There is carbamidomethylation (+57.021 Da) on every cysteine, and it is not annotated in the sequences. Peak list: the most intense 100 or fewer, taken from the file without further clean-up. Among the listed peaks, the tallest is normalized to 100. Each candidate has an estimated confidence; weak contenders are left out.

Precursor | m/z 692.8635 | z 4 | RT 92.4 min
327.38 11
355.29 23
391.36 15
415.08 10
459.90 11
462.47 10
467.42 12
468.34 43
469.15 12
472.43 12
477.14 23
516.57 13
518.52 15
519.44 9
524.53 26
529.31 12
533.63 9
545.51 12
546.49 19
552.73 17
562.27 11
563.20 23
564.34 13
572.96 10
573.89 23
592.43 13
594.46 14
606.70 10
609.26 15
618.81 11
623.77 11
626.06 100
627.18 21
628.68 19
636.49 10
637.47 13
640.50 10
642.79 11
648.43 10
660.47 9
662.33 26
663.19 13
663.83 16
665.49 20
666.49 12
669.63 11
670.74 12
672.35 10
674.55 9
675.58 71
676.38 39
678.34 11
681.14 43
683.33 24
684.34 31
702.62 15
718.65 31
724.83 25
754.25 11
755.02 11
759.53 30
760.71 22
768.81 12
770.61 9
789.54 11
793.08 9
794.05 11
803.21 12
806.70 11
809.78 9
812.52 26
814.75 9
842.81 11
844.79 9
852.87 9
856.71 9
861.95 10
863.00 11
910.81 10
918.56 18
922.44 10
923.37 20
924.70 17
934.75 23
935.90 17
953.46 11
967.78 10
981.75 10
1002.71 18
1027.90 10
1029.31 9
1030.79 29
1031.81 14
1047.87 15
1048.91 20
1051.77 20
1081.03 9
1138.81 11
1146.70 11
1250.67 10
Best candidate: ILLQPQLQIVDEGAPSGGPSSDMFLR
Estimated probability: 0.90
Chemical formula: C122H198N32O39S | Theoretical neutral mass: 2767.4215 Da | Error: +1.2 ppm | Bond coverage: 4 of 25 | Protein: Porin (MXAN_5855, Q1D031) | Specificity: one end was not made by the enzyme
Peak annotations:
468.34 b4
469.15 b4 isotope
626.06 y12^2
675.58 b6-H2O
681.14 y5
1146.70 b10
1250.67 y12

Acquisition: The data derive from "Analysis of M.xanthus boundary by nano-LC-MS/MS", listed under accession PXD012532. The material is from Myxococcus xanthus DK 1622. Digestion enzyme: trypsin. The fragmentation method was CID, and the measurements were made on LTQ Orbitrap Velos. Fragment m/z values are accurate only to about 0.5.